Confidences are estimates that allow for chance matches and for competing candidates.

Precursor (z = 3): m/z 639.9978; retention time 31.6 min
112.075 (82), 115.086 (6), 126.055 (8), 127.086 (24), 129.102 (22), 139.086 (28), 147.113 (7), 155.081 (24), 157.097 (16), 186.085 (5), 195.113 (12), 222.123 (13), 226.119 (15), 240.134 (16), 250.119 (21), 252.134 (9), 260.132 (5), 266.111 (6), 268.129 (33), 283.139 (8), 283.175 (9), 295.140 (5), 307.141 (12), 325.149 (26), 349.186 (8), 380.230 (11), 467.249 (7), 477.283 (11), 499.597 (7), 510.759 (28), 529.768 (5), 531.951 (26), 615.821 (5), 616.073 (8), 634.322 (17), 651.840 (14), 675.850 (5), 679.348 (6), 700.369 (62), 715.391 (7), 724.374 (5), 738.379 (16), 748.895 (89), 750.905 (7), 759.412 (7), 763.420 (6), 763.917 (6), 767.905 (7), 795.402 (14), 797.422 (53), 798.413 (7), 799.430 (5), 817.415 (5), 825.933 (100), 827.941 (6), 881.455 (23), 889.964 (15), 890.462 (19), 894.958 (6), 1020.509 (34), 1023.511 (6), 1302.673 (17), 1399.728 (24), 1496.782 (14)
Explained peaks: y1 at 147.113, y7 at 738.379, y8 at 795.402, y10 at 1020.509, y10++ at 510.759, y13 at 1302.673, y13++ at 651.840, y14 at 1399.728, y14++ at 700.369, y15 at 1496.782, y15++ at 748.895, y16++ at 797.422, y16+++ at 531.951, y17++ at 825.933, y18++ at 889.964, b2 at 268.129, b3 at 325.149, y1-H2O at 129.102, y17-NH3++ at 817.415, b2-H2O at 250.119, b3-H2O at 307.141, b9-NH3 at 881.455, b14-NH3++ at 679.348, a1 at 112.075, a2 at 240.134, precursor-NH3+++ at 634.322, int. GP-CO at 127.086, int. GP at 155.081, int. QG at 186.085, int. PP at 195.113, int. PQ at 226.119, int. GPP at 252.134, int. QGP at 283.139, int. PGK at 283.175, int. GPPP at 349.186, int. PPGK at 380.230, int. PPPGK at 477.283, y18++ isotope at 890.462
Candidate sequences: {"[Acetyl]-PQGPPPPGKPQGPPPQGDK": 0.99}
Chemical formula: C86H132N24O26
Calculated monoisotopic mass: 1916.9745 Da
Precursor error: -1.5 ppm
Cleavages seen: 10 of 18
Measured neutral mass: 1916.972 Da

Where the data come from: Derived from Homo sapiens. Digestion: trypsin. The peptide ions were fragmented by HCD.